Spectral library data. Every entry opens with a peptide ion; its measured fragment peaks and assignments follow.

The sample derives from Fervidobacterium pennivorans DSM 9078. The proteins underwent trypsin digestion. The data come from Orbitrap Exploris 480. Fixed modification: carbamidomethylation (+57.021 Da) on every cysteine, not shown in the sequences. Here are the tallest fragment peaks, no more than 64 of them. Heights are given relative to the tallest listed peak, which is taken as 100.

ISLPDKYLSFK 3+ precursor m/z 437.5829
• 120.081 (19%) <Imm-F>
• 128.107 (3%)
• 129.102 (41%) <y1-H2O>
• 130.086 (14%) <y1-NH3>
• 136.075 (24%) <Imm-Y>
• 143.118 (13%)
• 147.112 (25%) <y1>
• 155.117 (3%)
• 156.076 (3%)
• 158.092 (3%)
• 171.112 (6%)
• 173.128 (100%) <a2>
• 175.118 (6%)
• 183.115 (4%) <b2-H2O>
• 183.149 (23%) <LP-CO internal>
• 185.092 (7%) <PD-CO internal>
• 185.164 (3%)
• 201.123 (25%) <b2>
• 207.112 (4%)
• 211.144 (7%) <LP internal>
• 213.087 (15%) <PD internal>
• 218.150 (4%)
• 226.541 (9%)
• 226.573 (3%)
• 244.128 (3%) <DK internal>
• 244.164 (3%)
• 246.127 (5%)
• 251.149 (4%)
• 288.203 (4%)
• 294.181 (10%) <y2>
• 296.196 (4%) <b3-H2O>
• 341.182 (11%) <PDK internal>
• 347.181 (4%)
• 365.193 (6%)
• 381.212 (16%) <y3>
• 393.230 (3%) <y6++>
• 450.747 (4%) <y7++>
• 452.249 (4%)
• 471.306 (4%)
• 478.277 (11%)
• 486.236 (3%)
• 490.264 (11%) <y8-H2O++>
• 494.297 (11%) <y4>
• 499.270 (75%) <y8++>
• 504.244 (7%) <PDKY internal>
• 534.271 (4%)
• 551.319 (4%)
• 555.812 (7%) <y9++>
• 577.348 (6%)
• 599.314 (9%)
• 617.331 (7%) <PDKYL internal>
• 622.353 (5%)
• 657.360 (16%) <y5>
• 663.311 (16%)
• 704.362 (8%) <PDKYLS internal>
• 705.357 (3%)
• 735.443 (4%)
• 776.393 (9%)
• 785.454 (21%) <y6>
• 833.420 (3%)
• 851.427 (9%)
• 900.480 (25%) <y7>
• 979.534 (3%)
• 997.533 (44%) <y8>
Reliability: confident